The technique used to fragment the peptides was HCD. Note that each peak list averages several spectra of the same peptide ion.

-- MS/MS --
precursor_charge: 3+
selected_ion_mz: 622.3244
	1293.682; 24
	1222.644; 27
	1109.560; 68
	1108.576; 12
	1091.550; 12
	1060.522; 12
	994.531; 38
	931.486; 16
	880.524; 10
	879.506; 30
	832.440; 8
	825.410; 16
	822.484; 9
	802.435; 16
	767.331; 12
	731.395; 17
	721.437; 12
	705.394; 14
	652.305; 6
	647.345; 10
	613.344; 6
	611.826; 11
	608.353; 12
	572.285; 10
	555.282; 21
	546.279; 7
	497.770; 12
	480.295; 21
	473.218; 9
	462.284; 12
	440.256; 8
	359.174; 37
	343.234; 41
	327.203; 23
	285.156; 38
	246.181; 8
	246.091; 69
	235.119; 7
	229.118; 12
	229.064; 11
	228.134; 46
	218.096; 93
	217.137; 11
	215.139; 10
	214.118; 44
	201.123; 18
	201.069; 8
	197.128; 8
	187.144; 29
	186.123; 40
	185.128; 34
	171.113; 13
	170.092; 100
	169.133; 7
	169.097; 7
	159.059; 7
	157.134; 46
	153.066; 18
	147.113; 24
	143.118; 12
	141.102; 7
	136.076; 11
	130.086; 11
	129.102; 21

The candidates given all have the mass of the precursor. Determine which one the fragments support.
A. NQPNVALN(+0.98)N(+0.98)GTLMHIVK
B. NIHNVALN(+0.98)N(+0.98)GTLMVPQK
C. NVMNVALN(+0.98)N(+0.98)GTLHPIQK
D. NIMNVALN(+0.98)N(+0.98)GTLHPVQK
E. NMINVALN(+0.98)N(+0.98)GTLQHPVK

Chosen: E (NMINVALN(+0.98)N(+0.98)GTLQHPVK). Compare the matched b and y ions: 2 for A, 2 for B, 2 for C, 18 for D and 21 for E.

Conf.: very high, 99%
Fragment ions: a2+ 218.096, b2+ 246.091, y10+ 1109.560, int. IN 228.134, int. AL-CO 157.134, int. NV 214.118, y3+ 343.234, int. NV-CO 186.123, int. NVA 285.156, y9+ 994.531, b3+ 359.174, int. AL 185.128, y8+ 879.506, int. TL-CO 187.144, y11+ 1222.644, y12+ 1293.682, y1+ 147.113, int. INV 327.203, y1-H2O+ 129.102, y4+ 480.295, y10++ 555.282, int. LN(+0.98)-CO 201.123, int. VA 171.113, int. VA-CO 143.118, y10-H2O+ 1091.550, y6+ 721.437, int. LN(+0.98) 229.118, y9++ 497.770, y4-H2O+ 462.284, y5+ 608.353, y1-NH3+ 130.086, y11++ 611.826, b2-NH3+ 229.064, y12++ 647.345, int. TL 215.139, b5+ 572.285, y8+ iso1 880.524, y7+ 822.484, b4+ 473.218, y2+ 246.181, int. PV 197.128, y8++ 440.256, int. HP 235.119, int. PV-CO 169.133, y10-H2O++ 546.279